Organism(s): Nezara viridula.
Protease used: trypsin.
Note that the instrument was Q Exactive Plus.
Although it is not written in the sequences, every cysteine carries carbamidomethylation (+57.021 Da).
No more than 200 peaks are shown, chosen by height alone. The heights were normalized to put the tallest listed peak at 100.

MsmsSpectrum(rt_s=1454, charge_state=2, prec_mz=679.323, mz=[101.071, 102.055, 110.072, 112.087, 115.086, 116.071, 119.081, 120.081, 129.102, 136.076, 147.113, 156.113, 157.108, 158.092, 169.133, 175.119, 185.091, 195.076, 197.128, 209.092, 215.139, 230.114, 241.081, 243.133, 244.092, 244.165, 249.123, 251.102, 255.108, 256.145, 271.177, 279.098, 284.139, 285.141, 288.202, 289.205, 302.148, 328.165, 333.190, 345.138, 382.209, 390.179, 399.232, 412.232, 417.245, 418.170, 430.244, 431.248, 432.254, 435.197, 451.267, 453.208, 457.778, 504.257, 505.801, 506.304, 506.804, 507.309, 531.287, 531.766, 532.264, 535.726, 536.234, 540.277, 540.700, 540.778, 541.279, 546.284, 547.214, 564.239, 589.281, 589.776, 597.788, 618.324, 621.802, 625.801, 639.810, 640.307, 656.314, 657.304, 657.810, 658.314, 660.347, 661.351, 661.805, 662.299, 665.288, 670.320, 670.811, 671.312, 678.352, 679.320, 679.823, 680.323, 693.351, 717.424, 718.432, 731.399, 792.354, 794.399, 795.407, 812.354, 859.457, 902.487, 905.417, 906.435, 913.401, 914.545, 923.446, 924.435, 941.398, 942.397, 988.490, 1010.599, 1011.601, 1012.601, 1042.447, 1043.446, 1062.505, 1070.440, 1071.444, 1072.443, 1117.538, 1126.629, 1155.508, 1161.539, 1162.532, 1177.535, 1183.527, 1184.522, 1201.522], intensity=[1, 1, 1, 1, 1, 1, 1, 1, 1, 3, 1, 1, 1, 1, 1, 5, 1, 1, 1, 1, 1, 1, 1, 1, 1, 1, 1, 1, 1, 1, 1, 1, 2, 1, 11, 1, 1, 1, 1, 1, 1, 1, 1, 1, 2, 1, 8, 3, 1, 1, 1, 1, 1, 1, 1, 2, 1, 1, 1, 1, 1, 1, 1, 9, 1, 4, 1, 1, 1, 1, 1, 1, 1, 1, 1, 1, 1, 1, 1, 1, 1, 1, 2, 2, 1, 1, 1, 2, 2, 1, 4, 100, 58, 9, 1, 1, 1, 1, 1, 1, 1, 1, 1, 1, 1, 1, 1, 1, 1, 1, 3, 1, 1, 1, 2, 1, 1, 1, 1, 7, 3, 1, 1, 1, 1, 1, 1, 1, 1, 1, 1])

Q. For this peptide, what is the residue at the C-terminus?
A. R (arginine).

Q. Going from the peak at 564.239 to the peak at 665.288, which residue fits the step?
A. The gap amounts to 101.049; the matching residue is threonine (T) at residue mass 101.048.

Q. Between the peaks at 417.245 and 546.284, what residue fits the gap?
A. The spacing comes out at 129.039. That corresponds to glutamate (E), residue mass 129.043.

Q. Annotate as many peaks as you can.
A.
175.119 y1
288.202 y2
417.245 y3
546.284 y4
693.351 y5
794.399 y6
923.446 y7
540.277 y8^2+
597.788 y9^2+
279.098 b2
435.197 b3
564.239 b4
665.288 b5
812.354 b6
941.398 b7
1070.440 b8
535.726 b8^2+
1183.527 b9
157.108 y1-H2O
158.092 y1-NH3
271.177 y2-NH3
399.232 y3-H2O
531.766 y8-NH3^2+
1177.535 y9-NH3
589.281 y9-NH3^2+
418.170 b3-NH3
547.214 b4-NH3
251.102 a2
913.401 a7
1042.447 a8
670.320 p-H2O^2+
670.811 p-NH3^2+
679.320 p^2+
215.139 int EL-CO
243.133 int EL
249.123 int TF
102.055 immonium E
112.087 immonium R-NH3
120.081 immonium F
136.076 immonium Y
289.205 y2 isotope
532.264 y8-NH3^2+ isotope
540.778 y8^2+ isotope
541.279 y8^2+ 2nd isotope
671.312 p-NH3^2+ isotope
679.823 p^2+ isotope
680.323 p^2+ 2nd isotope
795.407 y6 isotope
942.397 b7 isotope
1043.446 a8 isotope
1071.444 b8 isotope
1072.443 b8 2nd isotope
1184.522 b9 isotope

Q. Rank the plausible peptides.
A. YDRETFEELR (secure, 99%)

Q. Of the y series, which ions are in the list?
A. y1, y2, y3, y4, y5, y6, y7, y8 and y9.

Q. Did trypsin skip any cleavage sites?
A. The sequence shows 1: after R3.

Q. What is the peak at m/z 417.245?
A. The ion at m/z 417.245 is y3, corresponding to the last 3 residues (ELR), charge 1+.

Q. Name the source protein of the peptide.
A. Large ribosomal subunit protein uL16 (NEZAVI_LOCUS8730, A0A9P0HCE5), residues 176 to 185.